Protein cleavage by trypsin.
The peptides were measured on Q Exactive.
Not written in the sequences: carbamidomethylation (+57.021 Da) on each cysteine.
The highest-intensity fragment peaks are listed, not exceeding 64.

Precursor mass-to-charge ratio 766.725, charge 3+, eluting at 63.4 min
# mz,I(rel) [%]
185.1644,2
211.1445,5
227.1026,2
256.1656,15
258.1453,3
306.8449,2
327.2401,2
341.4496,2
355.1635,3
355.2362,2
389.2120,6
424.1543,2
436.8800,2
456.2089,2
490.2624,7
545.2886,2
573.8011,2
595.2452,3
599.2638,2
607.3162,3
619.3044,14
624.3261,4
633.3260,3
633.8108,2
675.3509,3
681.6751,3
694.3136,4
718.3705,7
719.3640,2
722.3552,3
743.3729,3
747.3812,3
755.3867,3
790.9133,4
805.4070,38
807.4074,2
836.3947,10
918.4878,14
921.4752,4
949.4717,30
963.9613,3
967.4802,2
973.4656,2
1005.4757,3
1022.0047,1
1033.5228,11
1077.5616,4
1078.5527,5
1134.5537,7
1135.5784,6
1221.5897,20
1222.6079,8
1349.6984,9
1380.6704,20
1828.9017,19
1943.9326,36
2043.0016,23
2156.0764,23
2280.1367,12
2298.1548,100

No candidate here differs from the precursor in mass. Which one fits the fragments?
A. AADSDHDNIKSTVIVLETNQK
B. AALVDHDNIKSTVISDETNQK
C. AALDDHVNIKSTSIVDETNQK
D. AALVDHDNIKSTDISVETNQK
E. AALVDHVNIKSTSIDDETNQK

D, sequence AALVDHDNIKSTDISVETNQK.

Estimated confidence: 0.99
Peaks accounted for: precursor (2298.1548), y7 (805.4070), y17 (1943.9326), b9 (949.4717), y18 (2043.0016), y19 (2156.0764), y11 (1221.5897), b13 (1380.6704), y16 (1828.9017), b3 (256.1656), y5 (619.3044), y8 (918.4878), y9 (1033.5228), b8 (836.3947), y12 (1349.6984), y4 (490.2624), y6 (718.3705), y10 (1134.5537), y3 (389.2120), y19++ (1078.5527), b10 (1077.5616), b12-H2O++ (624.3261), a9 (921.4752), b15++ (790.9133), y2-NH3 (258.1453), y18+++ (681.6751), y12++ (675.3509), y17-NH3++ (963.9613), b14++ (747.3812), b7 (722.3552), b6 (607.3162), b12++ (633.3260), b4 (355.2362), a4 (327.2401), b11-H2O++ (573.8011), y19+++ (719.3640), y18++ (1022.0047)